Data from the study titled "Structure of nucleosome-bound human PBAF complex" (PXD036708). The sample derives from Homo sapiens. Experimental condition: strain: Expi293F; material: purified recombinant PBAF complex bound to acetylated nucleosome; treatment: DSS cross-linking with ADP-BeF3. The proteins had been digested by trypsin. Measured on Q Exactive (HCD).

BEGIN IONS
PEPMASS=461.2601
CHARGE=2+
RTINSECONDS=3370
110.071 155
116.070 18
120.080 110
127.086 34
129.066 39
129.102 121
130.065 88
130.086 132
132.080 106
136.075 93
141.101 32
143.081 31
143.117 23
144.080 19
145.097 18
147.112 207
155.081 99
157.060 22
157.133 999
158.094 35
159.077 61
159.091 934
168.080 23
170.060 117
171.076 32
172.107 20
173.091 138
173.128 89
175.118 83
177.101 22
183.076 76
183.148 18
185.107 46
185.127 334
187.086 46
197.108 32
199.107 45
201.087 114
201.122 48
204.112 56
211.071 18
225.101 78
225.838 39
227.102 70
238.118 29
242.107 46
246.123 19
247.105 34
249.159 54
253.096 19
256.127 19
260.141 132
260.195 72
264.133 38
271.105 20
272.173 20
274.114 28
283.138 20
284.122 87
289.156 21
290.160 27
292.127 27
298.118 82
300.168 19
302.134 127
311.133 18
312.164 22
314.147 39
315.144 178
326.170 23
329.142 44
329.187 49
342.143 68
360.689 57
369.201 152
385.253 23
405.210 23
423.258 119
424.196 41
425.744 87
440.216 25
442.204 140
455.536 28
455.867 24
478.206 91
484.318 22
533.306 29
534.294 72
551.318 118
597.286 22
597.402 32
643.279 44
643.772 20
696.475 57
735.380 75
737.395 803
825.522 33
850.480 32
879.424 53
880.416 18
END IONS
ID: ALWQYIK
Match probability: 99%
Mods: none
Formula: C46H68N10O10
Precursor error: -6.9 ppm
Matched intensity: 56%
Observed mass: 920.506 Da
Fragment annotation: y1-H2O at 129.102 | y1-NH3 at 130.086 | Imm-Y at 136.075 | y1 at 147.112 | a2 at 157.133 | Imm-W at 159.091 | b2 at 185.127 | y2 at 260.195 | internal-QY-CO at 264.133 | internal-LW-CO at 272.173 | internal-QY at 292.127 | internal-LW at 300.168 | internal-WQ at 315.144 | y5-NH3²⁺ at 360.689 | y5²⁺ at 369.201 | internal-QYI at 405.210 | y3 at 423.258 | y6²⁺ at 425.744 | internal-WQY at 478.206 | y4-H2O at 533.306 | y4-NH3 at 534.294 | y4 at 551.318 | y5 at 737.395 | y6 at 850.480